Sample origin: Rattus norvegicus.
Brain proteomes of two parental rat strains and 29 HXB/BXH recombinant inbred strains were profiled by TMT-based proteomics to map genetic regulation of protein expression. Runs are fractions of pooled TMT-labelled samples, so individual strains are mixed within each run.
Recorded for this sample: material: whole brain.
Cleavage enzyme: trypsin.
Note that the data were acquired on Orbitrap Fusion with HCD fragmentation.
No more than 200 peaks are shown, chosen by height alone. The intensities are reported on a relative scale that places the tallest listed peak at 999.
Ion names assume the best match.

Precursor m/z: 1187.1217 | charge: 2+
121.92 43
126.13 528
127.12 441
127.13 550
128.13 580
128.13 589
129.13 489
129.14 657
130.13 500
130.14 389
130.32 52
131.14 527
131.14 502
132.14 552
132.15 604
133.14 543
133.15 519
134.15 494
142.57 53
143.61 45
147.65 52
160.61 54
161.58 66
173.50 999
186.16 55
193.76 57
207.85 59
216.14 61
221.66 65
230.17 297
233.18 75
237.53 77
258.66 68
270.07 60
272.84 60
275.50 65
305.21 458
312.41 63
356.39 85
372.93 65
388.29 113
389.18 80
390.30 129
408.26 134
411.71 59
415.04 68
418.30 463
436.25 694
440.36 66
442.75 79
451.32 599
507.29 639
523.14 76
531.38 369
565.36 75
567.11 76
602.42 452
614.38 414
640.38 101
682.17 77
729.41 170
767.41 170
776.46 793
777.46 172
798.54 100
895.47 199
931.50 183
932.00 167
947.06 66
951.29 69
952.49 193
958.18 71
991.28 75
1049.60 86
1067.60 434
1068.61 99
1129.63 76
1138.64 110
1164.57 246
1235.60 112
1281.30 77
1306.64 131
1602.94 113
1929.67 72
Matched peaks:
b1	436.25
reporter ion	129.14
b2	507.29
reporter ion	132.15
y1	451.32
reporter ion	128.13
reporter ion	128.13
reporter ion	132.14
reporter ion	127.13
reporter ion	133.14
reporter ion	126.13
reporter ion	131.14
reporter ion	133.15
reporter ion	131.14
reporter ion	130.13
reporter ion	134.15
reporter ion	129.13
intact tag	305.21
reporter ion	127.12
y7	1067.60
y2	614.38
reporter ion	130.14
b8	1164.57
b5	895.47
b6	952.49
y3	729.41
b4	767.41
a1	408.26
b10	1306.64
b9	1235.60
y8	1138.64
y7 M+1	1068.61
y7-H2O	1049.60
int PYQ	389.18
Top hit: [TMTpro]-MAPYQGPDAAPGALDYK[TMTpro]
Estimated confidence: secure, 99%
Mods: a TMTpro tag on the N-terminus and a TMTpro tag on K17
Precursor mass error: -1.8 ppm
Share of listed intensity explained: 66%
Bond coverage: 11 of 16
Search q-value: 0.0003